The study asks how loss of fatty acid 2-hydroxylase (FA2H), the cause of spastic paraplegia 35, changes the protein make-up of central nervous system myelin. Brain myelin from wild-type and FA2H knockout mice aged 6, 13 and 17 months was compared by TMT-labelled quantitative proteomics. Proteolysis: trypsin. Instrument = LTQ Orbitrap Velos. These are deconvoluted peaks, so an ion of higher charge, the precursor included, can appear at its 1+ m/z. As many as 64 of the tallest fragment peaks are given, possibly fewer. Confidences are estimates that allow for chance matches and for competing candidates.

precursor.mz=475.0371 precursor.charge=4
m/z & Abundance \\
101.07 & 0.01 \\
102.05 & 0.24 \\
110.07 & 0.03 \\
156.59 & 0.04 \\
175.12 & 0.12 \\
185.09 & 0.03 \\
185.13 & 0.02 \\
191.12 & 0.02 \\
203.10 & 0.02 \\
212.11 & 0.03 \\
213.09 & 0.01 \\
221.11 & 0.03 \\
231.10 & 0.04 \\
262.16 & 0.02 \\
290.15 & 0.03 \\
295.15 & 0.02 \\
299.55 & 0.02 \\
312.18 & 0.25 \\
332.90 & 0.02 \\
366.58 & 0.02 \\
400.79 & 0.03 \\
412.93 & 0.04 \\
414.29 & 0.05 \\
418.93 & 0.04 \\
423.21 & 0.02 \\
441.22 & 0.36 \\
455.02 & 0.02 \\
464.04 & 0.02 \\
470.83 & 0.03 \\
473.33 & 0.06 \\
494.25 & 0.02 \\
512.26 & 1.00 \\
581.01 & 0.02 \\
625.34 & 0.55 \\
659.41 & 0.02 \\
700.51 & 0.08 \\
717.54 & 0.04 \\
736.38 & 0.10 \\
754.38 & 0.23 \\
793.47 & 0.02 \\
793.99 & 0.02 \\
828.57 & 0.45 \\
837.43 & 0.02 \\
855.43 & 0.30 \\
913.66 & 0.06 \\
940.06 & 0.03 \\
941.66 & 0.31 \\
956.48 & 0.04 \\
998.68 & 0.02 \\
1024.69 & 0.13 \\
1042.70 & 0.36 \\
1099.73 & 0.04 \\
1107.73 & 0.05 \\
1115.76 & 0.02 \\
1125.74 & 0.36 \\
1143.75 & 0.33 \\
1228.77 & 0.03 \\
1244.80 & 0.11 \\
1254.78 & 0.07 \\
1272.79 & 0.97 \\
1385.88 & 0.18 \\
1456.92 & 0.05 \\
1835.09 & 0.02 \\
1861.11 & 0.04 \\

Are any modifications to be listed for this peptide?
Yes. What should be reported: a TMT 6/10/11-plex tag on the N-terminus and a TMT 6/10/11-plex tag on K2.

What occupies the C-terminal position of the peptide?
Arginine, symbol R.

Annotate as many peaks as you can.
Q immonium = 101.07, E immonium = 102.05, H immonium = 110.07, y2(2+) = 156.59, y1 = 175.12, int(TT-H2O) = 185.09, int(LA) = 185.13, int(TT) = 203.10, y3-H2O(2+) = 212.11, int(TE-H2O) = 213.09, y3(2+) = 221.11, int(TE) = 231.10, y2-NH3 = 295.15, y2 = 312.18, y3-H2O = 423.21, y3 = 441.22, y4-H2O = 494.25, y4 = 512.26, y5 = 625.34, b2 = 700.51, y6-H2O = 736.38, y6 = 754.38, b3 = 828.57, y7 = 855.43, a4 = 913.66, b4 = 941.66, y8 = 956.48, b5-H2O = 1024.69, b5 = 1042.70, a6 = 1115.76, b6-H2O = 1125.74, b6 = 1143.75, a7 = 1244.80, b7-H2O = 1254.78, b7 = 1272.79, b8 = 1385.88, b9 = 1456.92

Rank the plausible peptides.
[TMT6plex]-LK[TMT6plex]QITTELAEHR 99%

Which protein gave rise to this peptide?
PH and SEC7 domain-containing protein 3 (Psd3, Q2PFD7), residues 929 to 940.

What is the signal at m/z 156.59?
m/z 156.59 is assigned as y2(2+), that is, the last 2 residues (HR), charge 2+.

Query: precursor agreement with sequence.
Calc. m/z 475.0372, error -0.3 ppm.

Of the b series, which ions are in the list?
b2, b3, b4, b5, b6, b7, b8 and b9.